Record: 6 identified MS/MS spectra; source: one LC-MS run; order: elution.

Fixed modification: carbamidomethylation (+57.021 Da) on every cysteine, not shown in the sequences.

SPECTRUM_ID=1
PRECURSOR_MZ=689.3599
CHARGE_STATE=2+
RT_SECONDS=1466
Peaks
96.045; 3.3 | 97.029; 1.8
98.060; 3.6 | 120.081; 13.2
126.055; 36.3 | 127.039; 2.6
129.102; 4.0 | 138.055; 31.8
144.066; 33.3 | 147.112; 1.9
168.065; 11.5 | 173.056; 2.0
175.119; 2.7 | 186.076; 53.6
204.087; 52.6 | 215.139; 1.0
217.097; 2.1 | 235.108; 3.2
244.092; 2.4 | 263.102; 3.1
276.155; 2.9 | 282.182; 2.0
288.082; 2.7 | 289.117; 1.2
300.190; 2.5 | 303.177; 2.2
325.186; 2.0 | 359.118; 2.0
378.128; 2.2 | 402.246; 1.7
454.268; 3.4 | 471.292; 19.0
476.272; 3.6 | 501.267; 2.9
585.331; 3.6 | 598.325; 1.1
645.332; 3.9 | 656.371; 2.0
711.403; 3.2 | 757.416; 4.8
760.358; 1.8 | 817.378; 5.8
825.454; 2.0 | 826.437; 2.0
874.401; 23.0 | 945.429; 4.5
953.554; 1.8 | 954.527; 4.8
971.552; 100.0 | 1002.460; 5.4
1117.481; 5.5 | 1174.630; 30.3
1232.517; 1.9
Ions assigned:
| m/z | ion |
|---|---|
| 129.102 | y1-H2O |
| 138.055 | HexNAc fragment oxonium |
| 144.066 | HexNAc fragment oxonium |
| 147.112 | y1 |
| 168.065 | HexNAc-2H2O oxonium |
| 186.076 | HexNAc-H2O oxonium |
| 204.087 | HexNAc oxonium |
| 215.139 | b2 |
| 325.186 | internal NPL |
| 454.268 | y4-NH3 |
| 471.292 | y4 |
| 501.267 | b5 |
| 585.331 | y5 |
| 598.325 | b6 |
| 656.371 | y6 |
| 711.403 | b7 |
| 757.416 | y7 |
| 825.454 | b8 |
| 971.552 | Y0 |
| 1174.630 | Y1 |
Likeliest peptide: LTTANPLNK with O-linked sugar of composition HexNAc2 (+406.159 Da) (unlocalised)
P(correct): 90%
Alternative assignments: none

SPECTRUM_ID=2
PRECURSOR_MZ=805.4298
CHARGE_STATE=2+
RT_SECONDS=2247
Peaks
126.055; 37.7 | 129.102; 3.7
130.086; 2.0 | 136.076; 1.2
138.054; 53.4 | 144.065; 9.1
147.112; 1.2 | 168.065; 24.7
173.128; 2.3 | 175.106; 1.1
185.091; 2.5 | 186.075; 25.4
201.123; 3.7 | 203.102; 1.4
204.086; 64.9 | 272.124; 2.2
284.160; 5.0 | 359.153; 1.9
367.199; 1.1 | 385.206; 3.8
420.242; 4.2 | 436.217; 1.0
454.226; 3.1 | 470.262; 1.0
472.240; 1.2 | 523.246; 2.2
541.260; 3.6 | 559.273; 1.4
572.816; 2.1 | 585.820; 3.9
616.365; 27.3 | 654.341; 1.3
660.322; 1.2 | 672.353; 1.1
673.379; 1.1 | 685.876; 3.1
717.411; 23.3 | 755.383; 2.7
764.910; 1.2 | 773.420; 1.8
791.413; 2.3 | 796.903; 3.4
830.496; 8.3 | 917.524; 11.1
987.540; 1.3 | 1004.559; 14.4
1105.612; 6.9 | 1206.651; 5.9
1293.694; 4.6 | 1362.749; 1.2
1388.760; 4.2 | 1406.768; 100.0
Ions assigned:
| m/z | ion |
|---|---|
| 129.102 | y1-H2O |
| 130.086 | y1-NH3 |
| 138.054 | HexNAc fragment oxonium |
| 144.065 | HexNAc fragment oxonium |
| 147.112 | y1 |
| 168.065 | HexNAc-2H2O oxonium |
| 173.128 | a2 |
| 175.106 | internal TT-CO |
| 185.091 | internal TT-H2O |
| 186.075 | HexNAc-H2O oxonium |
| 201.123 | b2 |
| 203.102 | internal TT |
| 204.086 | HexNAc oxonium |
| 284.160 | b3-H2O |
| 385.206 | b4-H2O |
| 420.242 | y4 |
| 470.262 | internal PVTTA |
| 472.240 | b5-H2O |
| 559.273 | b6-H2O |
| 616.365 | y6 |
| 672.353 | b7-H2O |
| 717.411 | y7 |
| 791.413 | b8 |
| 830.496 | y8 |
| 917.524 | y9 |
| 987.540 | b10 |
| 1004.559 | y10 |
| 1105.612 | y11 |
| 1206.651 | y12 |
| 1293.694 | y13 |
| 1406.768 | Y0 |
Likeliest peptide: ISTTSSITPVTTAK with O-linked sugar of composition HexNAc1 (+203.079 Da); the site is not settled
P(correct): 90%
Alternative assignments: none

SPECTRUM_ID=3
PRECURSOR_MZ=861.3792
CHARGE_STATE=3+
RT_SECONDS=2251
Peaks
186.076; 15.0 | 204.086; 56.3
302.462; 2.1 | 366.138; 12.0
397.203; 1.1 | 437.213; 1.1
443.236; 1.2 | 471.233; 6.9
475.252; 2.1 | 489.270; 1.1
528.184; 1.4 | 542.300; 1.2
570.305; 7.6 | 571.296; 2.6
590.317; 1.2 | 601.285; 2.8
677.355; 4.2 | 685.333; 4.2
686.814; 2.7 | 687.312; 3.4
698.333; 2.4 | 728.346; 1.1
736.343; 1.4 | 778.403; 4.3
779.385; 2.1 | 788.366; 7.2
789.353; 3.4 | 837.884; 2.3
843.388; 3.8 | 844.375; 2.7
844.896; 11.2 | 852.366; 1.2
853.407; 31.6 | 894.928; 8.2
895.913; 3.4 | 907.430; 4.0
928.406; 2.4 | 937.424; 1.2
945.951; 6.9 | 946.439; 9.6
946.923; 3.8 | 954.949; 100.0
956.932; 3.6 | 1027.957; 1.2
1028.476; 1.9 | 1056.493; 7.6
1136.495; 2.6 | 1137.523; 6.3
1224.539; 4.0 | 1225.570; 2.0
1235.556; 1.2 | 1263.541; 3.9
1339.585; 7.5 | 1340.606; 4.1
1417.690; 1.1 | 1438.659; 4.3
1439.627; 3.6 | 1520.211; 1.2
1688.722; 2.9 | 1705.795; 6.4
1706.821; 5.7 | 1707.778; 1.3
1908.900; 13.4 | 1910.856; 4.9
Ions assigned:
| m/z | ion |
|---|---|
| 186.076 | HexNAc-H2O oxonium |
| 204.086 | HexNAc oxonium |
| 366.138 | HexHexNAc oxonium |
| 443.236 | a4 |
| 471.233 | b4 |
| 489.270 | y4 |
| 528.184 | Hex2HexNAc oxonium |
| 542.300 | a5 |
| 570.305 | b5 |
| 590.317 | y5 |
| 677.355 | y6 |
| 685.333 | b6 |
| 686.814 | y12^2+ |
| 687.312 | y12^2+ isotope |
| 778.403 | y7 |
| 853.407 | Y0^2+ |
| 907.430 | y8 |
| 928.406 | b8 |
| 954.949 | Y1^2+ |
| 1056.493 | Y2^2+ |
| 1136.495 | y10 |
| 1137.523 | Y3^2+ |
| 1705.795 | Y0 |
| 1908.900 | Y1 |
Likeliest peptide: FSVHVDNETSTNSLR, glycosylated (about 876 Da of glycan, composition uncertain)
P(correct): 90%
Alternative assignments: none

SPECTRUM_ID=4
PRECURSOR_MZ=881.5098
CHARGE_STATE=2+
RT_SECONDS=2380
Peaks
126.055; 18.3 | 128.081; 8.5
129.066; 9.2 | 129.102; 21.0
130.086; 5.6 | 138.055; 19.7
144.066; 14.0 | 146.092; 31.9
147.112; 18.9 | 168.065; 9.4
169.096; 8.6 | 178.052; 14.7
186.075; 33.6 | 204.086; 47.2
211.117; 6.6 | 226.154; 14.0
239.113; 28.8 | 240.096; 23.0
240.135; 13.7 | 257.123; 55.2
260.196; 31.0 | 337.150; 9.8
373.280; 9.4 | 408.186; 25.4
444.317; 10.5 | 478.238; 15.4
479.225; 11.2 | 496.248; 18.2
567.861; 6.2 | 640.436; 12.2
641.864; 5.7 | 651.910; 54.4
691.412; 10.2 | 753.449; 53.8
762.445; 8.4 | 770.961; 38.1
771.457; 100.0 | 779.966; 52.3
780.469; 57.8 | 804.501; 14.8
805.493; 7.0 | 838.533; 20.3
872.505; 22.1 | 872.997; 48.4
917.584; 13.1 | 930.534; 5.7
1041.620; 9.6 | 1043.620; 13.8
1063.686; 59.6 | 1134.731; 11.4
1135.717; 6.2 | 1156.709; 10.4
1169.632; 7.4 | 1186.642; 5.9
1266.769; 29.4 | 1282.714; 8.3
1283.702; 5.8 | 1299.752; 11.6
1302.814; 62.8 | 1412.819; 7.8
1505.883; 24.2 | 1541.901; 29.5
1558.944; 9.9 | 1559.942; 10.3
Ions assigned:
| m/z | ion |
|---|---|
| 129.102 | y1-H2O |
| 130.086 | y1-NH3 |
| 138.055 | HexNAc fragment oxonium |
| 144.066 | HexNAc fragment oxonium |
| 147.112 | y1 |
| 168.065 | HexNAc-2H2O oxonium |
| 169.096 | internal PA |
| 186.075 | HexNAc-H2O oxonium |
| 204.086 | HexNAc oxonium |
| 226.154 | internal PK |
| 239.113 | b2-H2O |
| 240.096 | b2-NH3 |
| 240.135 | internal PAA |
| 257.123 | b2 |
| 260.196 | y2 |
| 337.150 | b3-NH3 |
| 373.280 | y3 |
| 408.186 | b4-NH3 |
| 444.317 | y4 |
| 478.238 | b5-H2O |
| 479.225 | b5-NH3 |
| 496.248 | b5 |
| 567.861 | y11^2+ |
| 640.436 | y6 |
| 641.864 | b13-NH3^2+ |
| 651.910 | y13^2+ |
| 779.966 | Y0^2+ |
| 780.469 | Y0^2+ isotope |
| 838.533 | y8 |
| 1063.686 | y10 |
| 1134.731 | y11 |
| 1169.632 | b12-NH3 |
| 1186.642 | b12 |
| 1282.714 | b13-NH3 |
| 1299.752 | b13 |
| 1302.814 | y13 |
| 1412.819 | b14 |
| 1558.944 | Y0 |
| 1559.942 | Y0 isotope |
Likeliest peptide: QQPAAPKPT[Glycan:O-HexNAc1]PVAILK
P(correct): 90%
Alternative assignments: none
Modifications: O-linked sugar of composition HexNAc1 on T9
Molecular formula: C80H136N20O24

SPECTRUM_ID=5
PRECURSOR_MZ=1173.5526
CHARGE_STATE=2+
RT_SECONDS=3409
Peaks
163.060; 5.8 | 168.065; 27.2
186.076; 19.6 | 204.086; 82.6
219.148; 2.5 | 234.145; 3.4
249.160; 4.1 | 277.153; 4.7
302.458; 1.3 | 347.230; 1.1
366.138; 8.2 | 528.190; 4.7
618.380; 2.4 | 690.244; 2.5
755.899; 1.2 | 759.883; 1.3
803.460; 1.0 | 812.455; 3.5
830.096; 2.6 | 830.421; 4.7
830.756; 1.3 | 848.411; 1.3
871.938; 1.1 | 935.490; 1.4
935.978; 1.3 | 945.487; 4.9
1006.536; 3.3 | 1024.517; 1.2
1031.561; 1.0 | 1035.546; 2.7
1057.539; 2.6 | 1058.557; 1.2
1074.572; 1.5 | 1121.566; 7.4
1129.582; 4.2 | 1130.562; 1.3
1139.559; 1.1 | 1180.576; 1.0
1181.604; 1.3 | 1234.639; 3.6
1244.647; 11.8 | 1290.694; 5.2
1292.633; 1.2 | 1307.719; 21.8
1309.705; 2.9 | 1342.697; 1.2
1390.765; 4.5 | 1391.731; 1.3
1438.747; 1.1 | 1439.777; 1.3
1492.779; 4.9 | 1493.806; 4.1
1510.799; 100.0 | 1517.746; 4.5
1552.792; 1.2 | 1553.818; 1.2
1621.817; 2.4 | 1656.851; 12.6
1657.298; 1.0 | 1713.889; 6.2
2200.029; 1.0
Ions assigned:
| m/z | ion |
|---|---|
| 168.065 | HexNAc-2H2O oxonium |
| 186.076 | HexNAc-H2O oxonium |
| 204.086 | HexNAc oxonium |
| 234.145 | y2 |
| 249.160 | a2 |
| 277.153 | b2 |
| 347.230 | y3 |
| 366.138 | HexHexNAc oxonium |
| 528.190 | Hex2HexNAc oxonium |
| 618.380 | y6 |
| 755.899 | Y1^2+ |
| 803.460 | y8 |
| 848.411 | b8 |
| 1031.561 | y10 |
| 1057.539 | b10-NH3 |
| 1074.572 | b10 |
| 1307.719 | Y0 |
| 1510.799 | Y1 |
| 1656.851 | Y1+Fuc |
| 1713.889 | Y2 |
| 2200.029 | Y5 |
Likeliest peptide: YLIDAN[Glycan:HexNAc2Hex3Fuc1]GTLISK
P(correct): 90%
Alternative assignments: none
Modifications: an N-glycan of composition HexNAc2Hex3Fuc1 on N6
Molecular formula: C99H164N16O48
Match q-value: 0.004
Species: Nasonia vitripennis

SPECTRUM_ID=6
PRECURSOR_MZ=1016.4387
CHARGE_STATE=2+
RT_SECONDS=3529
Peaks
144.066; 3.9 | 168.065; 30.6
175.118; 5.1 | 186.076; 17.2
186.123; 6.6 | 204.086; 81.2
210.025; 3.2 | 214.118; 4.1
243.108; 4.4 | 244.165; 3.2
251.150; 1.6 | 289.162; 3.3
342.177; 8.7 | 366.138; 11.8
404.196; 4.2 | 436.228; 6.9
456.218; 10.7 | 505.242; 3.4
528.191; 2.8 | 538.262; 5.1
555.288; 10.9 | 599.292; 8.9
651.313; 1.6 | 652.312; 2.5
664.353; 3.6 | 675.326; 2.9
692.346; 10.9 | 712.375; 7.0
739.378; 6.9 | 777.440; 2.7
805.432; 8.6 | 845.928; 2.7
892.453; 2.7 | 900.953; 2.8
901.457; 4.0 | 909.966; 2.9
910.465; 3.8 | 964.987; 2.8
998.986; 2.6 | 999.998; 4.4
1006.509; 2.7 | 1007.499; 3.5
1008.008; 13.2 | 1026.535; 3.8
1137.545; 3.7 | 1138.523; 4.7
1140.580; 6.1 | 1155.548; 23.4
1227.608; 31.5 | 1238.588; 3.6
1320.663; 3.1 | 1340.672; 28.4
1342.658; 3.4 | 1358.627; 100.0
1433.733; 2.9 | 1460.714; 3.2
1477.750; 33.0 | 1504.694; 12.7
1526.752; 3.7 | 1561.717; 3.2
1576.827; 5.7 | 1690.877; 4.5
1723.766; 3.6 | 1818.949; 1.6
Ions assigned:
| m/z | ion |
|---|---|
| 144.066 | HexNAc fragment oxonium |
| 168.065 | HexNAc-2H2O oxonium |
| 186.076 | HexNAc-H2O oxonium |
| 204.086 | HexNAc oxonium |
| 244.165 | y2 |
| 366.138 | HexHexNAc oxonium |
| 404.196 | y3 |
| 505.242 | y4 |
| 528.191 | Hex2HexNAc oxonium |
| 651.313 | b5 |
| 652.312 | y5 |
| 1155.548 | Y0 |
| 1358.627 | Y1 |
| 1504.694 | Y1+Fuc |
| 1561.717 | Y2 |
| 1723.766 | Y3 |
Likeliest peptide: ELFN[Glycan:HexNAc2Hex2Fuc1]FTCPK
P(correct): 90%
Alternative assignments: none
Modifications: an N-glycan of composition HexNAc2Hex2Fuc1 on N4
Molecular formula: C87H134N14O39S
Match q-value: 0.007

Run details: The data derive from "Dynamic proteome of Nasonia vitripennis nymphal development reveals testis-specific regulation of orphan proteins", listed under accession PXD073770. The sample was prepared from Nasonia vitripennis. Proteolysis was carried out with trypsin. Which instrument? Q Exactive HF.